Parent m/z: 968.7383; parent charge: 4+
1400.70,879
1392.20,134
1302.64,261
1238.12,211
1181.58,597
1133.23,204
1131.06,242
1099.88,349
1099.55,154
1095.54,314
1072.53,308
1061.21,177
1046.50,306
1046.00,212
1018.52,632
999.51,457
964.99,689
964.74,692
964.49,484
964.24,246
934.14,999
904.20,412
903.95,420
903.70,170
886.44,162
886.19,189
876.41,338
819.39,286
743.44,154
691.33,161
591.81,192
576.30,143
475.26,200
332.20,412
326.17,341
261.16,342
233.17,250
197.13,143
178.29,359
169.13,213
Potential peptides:
1) FLAE(me)TDQGPVPVEITAVEDDHVVVDGNHMLAGQNLK 40%
Peak labels:
* 169.13 = internal-PV-CO
* 197.13 = internal-PV
* 233.17 = a2
* 261.16 = b2
* 326.17 = internal-PVE
* 332.20 = b3
* 475.26 = b4
* 576.30 = b5
* 591.81 = y11²⁺
* 691.33 = b6
* 743.44 = y7
* 819.39 = b7
* 876.41 = b8
* 903.70 = y34⁴⁺
* 903.95 = y34⁴⁺+i
* 904.20 = y34⁴⁺+2i
* 934.14 = y26³⁺
* 964.24 = parent-H2O⁴⁺
* 964.49 = parent-NH3⁴⁺
* 964.74 = parent-NH3⁴⁺+i
* 964.99 = parent-NH3⁴⁺+2i
* 999.51 = y28³⁺
* 1018.52 = y29³⁺
* 1046.00 = y19²⁺
* 1046.50 = y19²⁺+i
* 1061.21 = y30³⁺
* 1072.53 = b10
* 1095.54 = y20²⁺
* 1099.55 = y31³⁺
* 1099.88 = y31³⁺+i
* 1131.06 = y21²⁺
* 1133.23 = y32³⁺
* 1181.58 = y22²⁺
* 1238.12 = y23²⁺
* 1302.64 = y24²⁺
* 1392.20 = y26-NH3²⁺
* 1400.70 = y26²⁺

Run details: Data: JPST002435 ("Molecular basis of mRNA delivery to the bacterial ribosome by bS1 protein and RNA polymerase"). Species of origin: Escherichia coli. The digest was prepared with trypsin. MS2 spectra: HCD, acquired on Orbitrap Fusion Lumos.